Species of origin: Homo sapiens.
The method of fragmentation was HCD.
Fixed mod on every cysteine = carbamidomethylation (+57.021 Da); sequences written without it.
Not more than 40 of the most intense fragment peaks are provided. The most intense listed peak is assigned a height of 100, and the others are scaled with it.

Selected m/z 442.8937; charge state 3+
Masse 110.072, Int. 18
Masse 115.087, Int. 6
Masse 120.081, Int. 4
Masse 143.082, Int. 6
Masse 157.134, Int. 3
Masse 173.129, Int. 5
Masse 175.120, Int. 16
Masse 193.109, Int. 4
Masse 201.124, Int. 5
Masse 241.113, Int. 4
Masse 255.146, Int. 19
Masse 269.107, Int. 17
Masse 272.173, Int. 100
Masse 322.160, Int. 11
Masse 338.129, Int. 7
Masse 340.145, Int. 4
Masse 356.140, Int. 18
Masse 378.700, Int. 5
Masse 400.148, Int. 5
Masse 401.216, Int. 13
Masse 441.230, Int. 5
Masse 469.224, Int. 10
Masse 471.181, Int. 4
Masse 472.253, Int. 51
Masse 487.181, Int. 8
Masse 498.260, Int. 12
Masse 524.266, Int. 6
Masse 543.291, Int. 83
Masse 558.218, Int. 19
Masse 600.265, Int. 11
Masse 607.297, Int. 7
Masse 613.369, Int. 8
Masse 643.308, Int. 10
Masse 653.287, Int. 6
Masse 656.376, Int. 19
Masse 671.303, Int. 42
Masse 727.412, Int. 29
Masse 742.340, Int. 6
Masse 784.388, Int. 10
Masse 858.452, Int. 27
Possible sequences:
- LSMHMAIAAEPR | 99%
Elemental formula: C56H95N17O16S2; Calculated mass: 1325.6584 Da; Mass error: +0.6 ppm; Bonds covered: 11 of 11; Protein match: Cyclin-J-like protein (CCNJL, Q8IV13); Order not fixed by the main ion series: none
Ion assignments: 110.072 (imm H) | 115.087 (internal AA-28) | 143.082 (internal AA) | 173.129 (a2) | 175.120 (y1) | 201.124 (b2) | 241.113 (internal MH-28) | 255.146 (y2-17) | 269.107 (internal MH) | 272.173 (y2) | 338.129 (internal SMH-18) | 340.145 (internal HMA) | 356.140 (internal SMH) | 400.148 (internal MHM) | 401.216 (y3) | 441.230 (a4) | 469.224 (b4) | 472.253 (y4) | 487.181 (internal SMHM) | 498.260 (y9^2+) | 543.291 (y5) | 600.265 (b5) | 607.297 (y11^2+) | 643.308 (a6) | 653.287 (b6-18) | 656.376 (y6) | 671.303 (b6) | 727.412 (y7) | 784.388 (b7) | 858.452 (y8)